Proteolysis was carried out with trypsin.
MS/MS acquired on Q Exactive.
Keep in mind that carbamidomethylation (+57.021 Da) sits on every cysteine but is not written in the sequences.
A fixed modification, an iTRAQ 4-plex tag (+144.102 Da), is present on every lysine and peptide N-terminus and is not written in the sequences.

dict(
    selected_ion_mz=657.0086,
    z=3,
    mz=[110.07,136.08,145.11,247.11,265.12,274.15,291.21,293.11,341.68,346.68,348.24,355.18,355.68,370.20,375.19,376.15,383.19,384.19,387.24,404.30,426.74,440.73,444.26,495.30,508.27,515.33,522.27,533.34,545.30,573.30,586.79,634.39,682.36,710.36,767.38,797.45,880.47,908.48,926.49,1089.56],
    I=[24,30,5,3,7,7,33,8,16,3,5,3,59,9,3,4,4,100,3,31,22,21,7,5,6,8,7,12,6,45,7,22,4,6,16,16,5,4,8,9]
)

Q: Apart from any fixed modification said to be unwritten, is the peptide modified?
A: No modifications to list.

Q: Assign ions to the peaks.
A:
  291.21 y1 +K
  404.30 y2 +L
  533.34 y3 +E
  634.39 y4 +T
  797.45 y5 +Y
  926.49 y6 +E
  1089.56 y7 +Y
  274.15 b1 +E
  387.24 b2 +L
  444.26 b3 +G
  573.30 b4 +E
  710.36 b5 +H
  355.68 b5(2+)
  767.38 b6 +G
  384.19 b6(2+)
  880.47 b7 +L
  440.73 b7(2+)
  522.27 b8(2+) +Y
  586.79 b9(2+) +E
  515.33 y3-H2O
  908.48 y6-H2O
  346.68 b5-H2O(2+)
  375.19 b6-H2O(2+)
  545.30 a4
  682.36 a5
  247.11 internal-YT-H2O
  265.12 internal-YT
  293.11 internal-YE
  110.07 imm H
  136.08 imm Y
  145.11 whole tag

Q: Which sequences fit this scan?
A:
#1 ELGEHGLYEYTELK (99%)

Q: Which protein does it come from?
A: Aldehyde dehydrogenase 1A1 (Aldh1a1, P24549), residues 477 to 490 (other genes whose proteins hold it: 1).